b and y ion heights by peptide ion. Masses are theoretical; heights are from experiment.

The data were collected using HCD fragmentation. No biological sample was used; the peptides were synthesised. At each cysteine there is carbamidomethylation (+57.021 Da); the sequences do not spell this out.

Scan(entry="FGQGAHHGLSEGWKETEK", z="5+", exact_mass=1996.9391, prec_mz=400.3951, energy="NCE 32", m_z=np.array([147.113,205.097,212.118,245.782,276.155,293.152,317.674,333.156,368.170,377.203,390.177,396.680,410.714,439.224,453.222,461.214,467.565,496.738,503.746,506.246,513.251,547.262,555.938,598.273,632.314,634.341,700.844,792.354,820.420,877.441,1006.484]), abundance=np.array([0.89,0.25,0.02,0.05,0.21,0.27,0.11,0.09,0.14,0.46,0.11,0.55,0.18,1.00,0.13,0.08,0.09,0.08,0.12,0.71,0.14,0.32,0.14,0.07,0.22,0.91,0.27,0.08,0.11,0.28,0.04]), ann=["y1","b2","y5^3","b7^3","y2","y7^3","y5^2","b3","b7^2","y3","b4","b8^2","y6^2","y7^2","b9^2","b5","y12^3","b10^2","y8^2","y4","y13^3","y9^2","y15^3","b6","y11^2","y5","y12^2","b8","y6","y7","y8"])

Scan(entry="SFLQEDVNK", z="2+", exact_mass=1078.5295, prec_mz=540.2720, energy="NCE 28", m_z=np.array([147.113,235.108,261.156,348.192,360.224,366.680,423.222,475.251,476.250,496.756,604.294,605.293,720.320,732.352,845.436]), abundance=np.array([0.06,0.79,0.19,0.13,0.09,0.03,0.27,0.13,0.04,0.05,0.44,0.09,0.01,0.68,1.00]), ann=["y1","b2","y2","b3","y3","y6^2","y7^2","y4","b4","y8^2","y5","b5","b6","y6","y7"])

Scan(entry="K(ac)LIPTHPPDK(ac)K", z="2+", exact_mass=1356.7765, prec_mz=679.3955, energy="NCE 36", m_z=np.array([147.113,284.197,317.218,382.208,397.281,432.245,481.259,529.298,537.801,626.351,732.440,763.410,864.457,961.510,1041.573,1074.594,1187.678]), abundance=np.array([0.08,0.51,0.19,0.02,0.15,0.02,0.05,0.12,0.02,1.00,0.02,0.08,0.02,0.42,0.01,0.09,0.02]), ann=["y1","b2","y2","y6^2","b3","y3","y8^2","y4","y9^2","y5","b6","y6","y7","y8","b9","y9","y10"])

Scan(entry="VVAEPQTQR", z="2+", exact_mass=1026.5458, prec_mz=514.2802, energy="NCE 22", m_z=np.array([175.119,199.144,270.181,315.172,379.693,399.224,404.225,415.212,464.746,629.337,758.379,829.416,928.485]), abundance=np.array([0.02,0.58,0.17,0.17,0.02,0.30,0.02,0.16,0.09,0.78,0.18,1.00,0.03]), ann=["y1","b2","b3","y5^2","y6^2","b4","y3","y7^2","y8^2","y5","y6","y7","y8"])

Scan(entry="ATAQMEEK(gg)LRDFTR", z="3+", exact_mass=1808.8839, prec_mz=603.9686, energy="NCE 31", m_z=np.array([173.092,175.119,347.685,372.188,404.227,423.235,503.228,525.296,538.262,589.817,654.339,719.859,783.888,819.407,869.931]), abundance=np.array([0.23,0.04,0.01,0.04,0.02,0.08,0.01,0.08,0.02,0.16,0.47,1.00,0.50,0.86,0.06]), ann=["b2","y1","y5^2","b4","y6^2","y3","b5","y7^2","y4","y8^2","y9^2","y10^2","y11^2","y12^2","y13^2"])

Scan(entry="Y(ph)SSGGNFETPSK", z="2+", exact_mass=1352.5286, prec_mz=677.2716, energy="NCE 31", m_z=np.array([147.113,234.145,331.069,331.198,411.703,418.101,432.245,512.241,532.144,561.288,646.187,708.356,793.255,822.399,879.421,922.298,936.442,1023.474,1110.506]), abundance=np.array([0.11,0.15,0.24,1.00,0.01,0.13,0.43,0.01,0.01,0.21,0.04,0.23,0.04,0.15,0.24,0.01,0.55,0.60,0.11]), ann=["y1","y2","b2","y3","y7^2","b3","y4","y10^2","b5","y5","b6","y6","b7","y7","y8","b8","y9","y10","y11"])

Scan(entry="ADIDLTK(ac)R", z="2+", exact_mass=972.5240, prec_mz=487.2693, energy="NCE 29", m_z=np.array([175.119,187.071,280.182,300.155,345.224,394.237,415.182,446.272,559.356,674.383,787.467,902.494]), abundance=np.array([0.06,0.17,0.02,0.05,0.07,0.06,0.10,0.35,0.45,1.00,0.24,0.06]), ann=["y1","b2","y4^2","b3","y2","y6^2","b4","y3","y4","y5","y6","y7"])

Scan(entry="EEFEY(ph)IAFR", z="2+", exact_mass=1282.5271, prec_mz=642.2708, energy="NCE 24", m_z=np.array([175.119,259.092,322.187,393.224,406.161,439.694,506.309,513.228,535.203,749.338,778.233,878.381,891.317,1025.449]), abundance=np.array([0.10,0.24,0.20,0.34,0.04,0.14,0.31,1.00,0.02,0.49,0.03,0.35,0.02,0.42]), ann=["y1","b2","y2","y3","b3","y6^2","y4","y7^2","b4","y5","b5","y6","b6","y7"])